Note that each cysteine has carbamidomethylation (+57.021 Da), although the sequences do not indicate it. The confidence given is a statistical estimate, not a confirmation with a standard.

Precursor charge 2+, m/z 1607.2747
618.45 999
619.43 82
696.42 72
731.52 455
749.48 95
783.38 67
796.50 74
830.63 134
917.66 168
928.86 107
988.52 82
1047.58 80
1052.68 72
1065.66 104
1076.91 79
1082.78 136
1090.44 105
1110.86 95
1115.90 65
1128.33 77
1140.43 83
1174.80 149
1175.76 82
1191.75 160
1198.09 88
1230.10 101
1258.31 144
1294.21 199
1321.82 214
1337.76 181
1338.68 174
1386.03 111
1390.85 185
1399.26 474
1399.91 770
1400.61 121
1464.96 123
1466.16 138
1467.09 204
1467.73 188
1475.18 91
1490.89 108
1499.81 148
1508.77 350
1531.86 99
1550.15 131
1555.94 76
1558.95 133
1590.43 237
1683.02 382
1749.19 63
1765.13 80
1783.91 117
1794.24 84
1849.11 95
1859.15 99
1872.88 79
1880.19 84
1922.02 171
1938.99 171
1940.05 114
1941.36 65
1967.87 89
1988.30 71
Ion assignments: y6 at 618.45, y7 at 731.52, y8 at 830.63, y9 at 917.66, y11 at 1174.80, y12 at 1337.76, y15 at 1683.02, y17 at 1938.99, y24++ at 1399.26, y25++ at 1464.96, b13 at 1531.86, y17-NH3 at 1922.02, b7-H2O at 796.50, y6 isotope at 619.43, y11 isotope at 1175.76, y12 isotope at 1338.68, y17 isotope at 1940.05
Proposed sequence: VVSMPNWNAFEQQSEEYKESVIPSSVTK
Confidence: probable
Modified residues: none
Molecular formula: C142H217N35O48S
Calculated mass: 3212.5336 Da
Error: +0.4 ppm
Source protein: Transketolase (tkt, P66962)
Location: 580-607
Organism: Staphylococcus aureus

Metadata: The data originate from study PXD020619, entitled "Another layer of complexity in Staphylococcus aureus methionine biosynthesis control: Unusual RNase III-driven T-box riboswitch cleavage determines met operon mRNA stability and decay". Source organism: Staphylococcus aureus subsp. aureus str. Newman. Protease for the digest: trypsin. Fragment tolerance: 0.5 m/z.